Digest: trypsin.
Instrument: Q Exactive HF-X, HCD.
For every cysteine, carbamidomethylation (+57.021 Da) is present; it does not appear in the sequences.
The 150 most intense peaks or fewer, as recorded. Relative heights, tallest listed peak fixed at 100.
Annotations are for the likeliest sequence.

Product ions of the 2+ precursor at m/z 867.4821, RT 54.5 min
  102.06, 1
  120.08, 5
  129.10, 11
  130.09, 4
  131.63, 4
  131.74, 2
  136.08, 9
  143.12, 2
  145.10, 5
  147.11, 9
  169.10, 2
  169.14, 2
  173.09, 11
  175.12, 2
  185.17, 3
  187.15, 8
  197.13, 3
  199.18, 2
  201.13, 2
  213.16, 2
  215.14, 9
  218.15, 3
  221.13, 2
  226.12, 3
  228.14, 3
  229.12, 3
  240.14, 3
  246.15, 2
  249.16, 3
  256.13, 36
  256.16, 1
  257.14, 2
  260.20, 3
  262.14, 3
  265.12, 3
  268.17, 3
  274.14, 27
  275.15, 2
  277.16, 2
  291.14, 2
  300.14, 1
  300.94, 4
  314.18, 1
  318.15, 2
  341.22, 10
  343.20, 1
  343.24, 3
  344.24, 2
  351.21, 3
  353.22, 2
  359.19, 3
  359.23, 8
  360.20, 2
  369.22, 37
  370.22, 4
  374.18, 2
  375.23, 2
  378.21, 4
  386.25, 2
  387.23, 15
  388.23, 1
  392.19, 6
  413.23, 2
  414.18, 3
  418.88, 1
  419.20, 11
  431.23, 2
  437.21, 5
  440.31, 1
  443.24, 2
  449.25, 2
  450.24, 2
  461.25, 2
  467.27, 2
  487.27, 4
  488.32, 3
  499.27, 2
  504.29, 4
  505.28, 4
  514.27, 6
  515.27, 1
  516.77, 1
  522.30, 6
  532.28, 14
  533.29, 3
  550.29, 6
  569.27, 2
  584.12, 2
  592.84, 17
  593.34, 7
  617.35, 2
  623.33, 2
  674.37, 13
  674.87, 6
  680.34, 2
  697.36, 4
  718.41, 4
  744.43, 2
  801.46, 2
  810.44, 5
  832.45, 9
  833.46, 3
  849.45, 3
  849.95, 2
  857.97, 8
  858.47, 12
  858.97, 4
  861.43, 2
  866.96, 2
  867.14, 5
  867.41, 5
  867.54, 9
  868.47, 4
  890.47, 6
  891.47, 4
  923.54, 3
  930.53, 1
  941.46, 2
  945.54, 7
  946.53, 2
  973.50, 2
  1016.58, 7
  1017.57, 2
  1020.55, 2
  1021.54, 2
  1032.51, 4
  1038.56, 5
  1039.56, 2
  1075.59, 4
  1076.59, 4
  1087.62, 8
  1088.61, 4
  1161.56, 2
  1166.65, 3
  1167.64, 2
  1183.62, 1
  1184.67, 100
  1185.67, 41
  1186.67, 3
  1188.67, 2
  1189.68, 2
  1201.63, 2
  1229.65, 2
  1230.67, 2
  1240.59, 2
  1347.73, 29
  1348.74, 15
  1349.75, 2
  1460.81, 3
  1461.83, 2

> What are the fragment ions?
{"147.11": "y1 +K", "262.14": "y2 +D", "375.23": "y3 +L", "617.35": "y5 +EL", "718.41": "y6 +T", "832.45": "y7 +N", "945.54": "y8 +I", "1016.58": "y9 +A", "1087.62": "y10 +A", "1184.67": "y11 +P", "592.84": "y11^2+", "1347.73": "y12 +Y", "674.37": "y12^2+", "1460.81": "y13 +I", "173.09": "b2 +TA", "274.14": "b3 +T", "387.23": "b4 +I", "550.29": "b5 +Y", "129.10": "y1-18", "130.09": "y1-17", "1166.65": "y11-18", "1167.64": "y11-17", "256.13": "b3-18", "369.22": "b4-18", "532.28": "b5-18", "145.10": "a2", "246.15": "a3", "359.23": "a4", "522.30": "a5", "858.47": "parent-18^2+", "169.10": "internal PA", "187.15": "internal TI-28", "197.13": "internal TI-18", "201.13": "internal LD-28", "215.14": "internal TI", "228.14": "internal IN", "229.12": "internal LD", "240.14": "internal PAA", "249.16": "internal IY-28", "277.16": "internal IY", "353.22": "internal PAAI", "360.20": "internal TIY-18", "378.21": "internal TIY", "449.25": "internal ATIY", "467.27": "internal PAAIN", "102.06": "imm(E)", "136.08": "imm(Y)", "257.14": "b3-18 isotope", "275.15": "b3 isotope", "370.22": "b4-18 isotope", "388.23": "b4 isotope", "533.29": "b5-18 isotope", "593.34": "y11^2+ isotope", "674.87": "y12^2+ isotope", "833.46": "y7 isotope", "858.97": "parent-18^2+ isotope", "946.53": "y8 isotope", "1017.57": "y9 isotope", "1088.61": "y10 isotope", "1185.67": "y11 isotope", "1186.67": "y11 2nd isotope", "1348.74": "y12 isotope", "1349.75": "y12 2nd isotope"}

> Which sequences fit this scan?
1. TATIYPAAINTELLDK (99%)